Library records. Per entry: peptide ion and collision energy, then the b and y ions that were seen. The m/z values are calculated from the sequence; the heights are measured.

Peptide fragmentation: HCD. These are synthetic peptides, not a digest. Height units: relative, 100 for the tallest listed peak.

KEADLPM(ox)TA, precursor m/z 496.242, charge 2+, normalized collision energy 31
- 191.103  38 <y(2)+>
- 258.145  4 <b(2)+>
- 327.676  18 <b(6)++>
- 329.182  4 <b(3)+>
- 338.138  4 <y(3)+>
- 401.194  6 <b(7)++>
- 435.191  19 <y(4)+>
- 444.209  10 <b(4)+>
- 557.293  100 <b(5)+>
- 654.346  5 <b(6)+>
- 801.381  19 <b(7)+>

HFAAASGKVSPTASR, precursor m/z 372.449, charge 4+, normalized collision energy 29
- 167.098  2 <y(3)++>
- 175.119  49 <y(1)+>
- 214.108  1 <b(4)++>
- 262.151  40 <y(2)+>
- 266.148  7 <y(5)++>
- 285.135  51 <b(2)+>
- 333.188  100 <y(3)+>
- 356.172  52 <b(3)+>
- 385.701  3 <b(8)++>
- 423.246  4 <y(8)++>
- 427.209  90 <b(4)+>
- 434.236  37 <y(4)+>
- 435.235  16 <b(9)++>
- 478.751  42 <b(10)++>
- 495.272  10 <y(10)++>
- 498.246  29 <b(5)+>
- 527.277  2 <b(11)++>
- 530.791  2 <y(11)++>
- 531.289  16 <y(5)+>
- 618.321  16 <y(6)+>
- 642.299  6 <b(7)+>
- 717.389  11 <y(7)+>
- 770.394  3 <b(8)+>

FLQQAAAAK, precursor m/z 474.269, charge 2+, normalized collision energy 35
- 147.113  57 <y(1)+>
- 216.134  3 <y(5)++>
- 218.150  29 <y(2)+>
- 261.160  33 <b(2)+>
- 289.187  38 <y(3)+>
- 344.193  9 <y(7)++>
- 360.224  38 <y(4)+>
- 389.218  11 <b(3)+>
- 400.735  3 <y(8)++>
- 431.261  62 <y(5)+>
- 517.277  6 <b(4)+>
- 559.320  67 <y(6)+>
- 588.314  5 <b(5)+>
- 659.351  4 <b(6)+>
- 687.378  100 <y(7)+>
- 800.462  22 <y(8)+>

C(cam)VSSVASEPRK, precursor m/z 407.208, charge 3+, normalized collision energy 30
- 147.113  19 <y(1)+>
- 200.637  7 <y(3)++>
- 260.106  22 <b(2)+>
- 308.674  11 <y(5)++>
- 344.193  20 <y(6)++>
- 347.138  9 <b(3)+>
- 393.727  20 <y(7)++>
- 400.267  95 <y(3)+>
- 434.170  8 <b(4)+>
- 437.243  15 <y(8)++>
- 480.759  31 <y(9)++>
- 529.309  15 <y(4)+>
- 530.293  7 <y(10)++>
- 533.239  6 <b(5)+>
- 537.256  26 <b(10)++>
- 604.276  5 <b(6)+>
- 616.341  88 <y(5)+>
- 687.378  100 <y(6)+>
- 786.447  16 <y(7)+>
- 873.479  6 <y(8)+>
- 960.511  2 <y(9)+>

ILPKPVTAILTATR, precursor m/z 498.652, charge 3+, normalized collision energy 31
- 175.119  7 <y(1)+>
- 224.629  2 <y(4)++>
- 227.175  30 <b(2)+>
- 276.167  6 <y(2)+>
- 281.171  5 <y(5)++>
- 337.713  1 <y(6)++>
- 347.204  23 <y(3)+>
- 375.250  1 <b(7)++>
- 410.768  4 <b(8)++>
- 448.251  100 <y(4)+>
- 467.310  1 <b(9)++>
- 521.816  13 <y(10)++>
- 561.336  84 <y(5)+>
- 574.376  1 <b(11)++>
- 585.864  5 <y(11)++>
- 634.390  13 <y(12)++>
- 648.444  2 <b(6)+>
- 674.420  16 <y(6)+>
- 690.932  2 <y(13)++>
- 745.457  10 <y(7)+>
- 749.492  6 <b(7)+>
- 820.529  44 <b(8)+>
- 846.504  11 <y(8)+>
- 933.613  17 <b(9)+>
- 945.573  2 <y(9)+>
- 1042.625  42 <y(10)+>

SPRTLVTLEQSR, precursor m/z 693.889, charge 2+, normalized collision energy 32
- 175.119  100 <y(1)+>
- 262.151  6 <y(2)+>
- 341.193  27 <b(3)+>
- 390.210  64 <y(3)+>
- 519.252  9 <y(4)+>
- 601.846  46 <y(10)++>
- 632.336  9 <y(5)+>
- 650.373  27 <y(11)++>
- 654.393  37 <b(6)+>
- 733.384  57 <y(6)+>
- 755.441  14 <b(7)+>
- 832.452  52 <y(7)+>
- 868.525  35 <b(8)+>
- 945.536  51 <y(8)+>
- 997.568  69 <b(9)+>
- 1046.584  84 <y(9)+>

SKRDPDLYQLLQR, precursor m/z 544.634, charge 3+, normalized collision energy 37
- 175.119  41 <y(1)+>
- 186.621  1 <b(3)++>
- 208.634  2 <y(3)++>
- 216.134  2 <b(2)+>
- 244.135  7 <b(4)++>
- 265.176  1 <y(4)++>
- 292.661  3 <b(5)++>
- 303.178  28 <y(2)+>
- 329.206  1 <y(5)++>
- 350.175  46 <b(6)++>
- 372.235  7 <b(3)+>
- 406.717  22 <b(7)++>
- 410.737  1 <y(6)++>
- 416.262  72 <y(3)+>
- 487.262  50 <b(4)+>
- 488.248  16 <b(8)++>
- 529.346  100 <y(4)+>
- 552.278  6 <b(9)++>
- 573.319  1 <y(9)++>
- 584.315  6 <b(5)+>
- 608.820  1 <b(10)++>
- 657.404  84 <y(5)+>
- 699.342  65 <b(6)+>
- 708.883  3 <y(11)++>
- 772.931  1 <y(12)++>
- 812.426  27 <b(7)+>
- 820.468  32 <y(6)+>
- 933.552  8 <y(7)+>
- 975.489  9 <b(8)+>
- 1048.579  3 <y(8)+>
- 1103.548  3 <b(9)+>
- 1145.631  1 <y(9)+>
- 1216.632  1 <b(10)+>